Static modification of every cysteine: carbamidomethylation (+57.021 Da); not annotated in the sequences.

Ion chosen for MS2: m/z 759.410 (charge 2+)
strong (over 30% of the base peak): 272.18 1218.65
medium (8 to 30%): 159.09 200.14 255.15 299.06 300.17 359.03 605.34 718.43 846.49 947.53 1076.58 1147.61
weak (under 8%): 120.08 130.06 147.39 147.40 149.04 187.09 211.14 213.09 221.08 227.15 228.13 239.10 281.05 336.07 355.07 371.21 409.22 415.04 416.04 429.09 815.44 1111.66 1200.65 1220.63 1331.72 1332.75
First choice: WIAAETQLPVSFR (99%)
PTMs: none | Theoretical neutral mass: 1516.8038 Da | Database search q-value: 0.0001
Annotated peaks:
120.08,Imm-F
159.09,Imm-W
211.14,int LP
272.18,a2
300.17,b2
371.21,b3
409.22,y3
605.34,y5
718.43,y6
846.49,y7
947.53,y8
1076.58,y9
1147.61,y10
1200.65,y11-18
1218.65,y11
1331.72,y12

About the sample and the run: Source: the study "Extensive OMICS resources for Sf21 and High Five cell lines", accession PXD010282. Organisms in this study: Spodoptera frugiperda and Trichoplusia ni. The sample: strain: High Five; material: cells; extract: tryptic peptides, high pH reversed-phase prefractionated; method: MaxQuant Andromeda peak list, HCD FTMS. The digestion used trypsin. Fragment peaks have been charge-reduced to 1+ wherever their charge could be determined.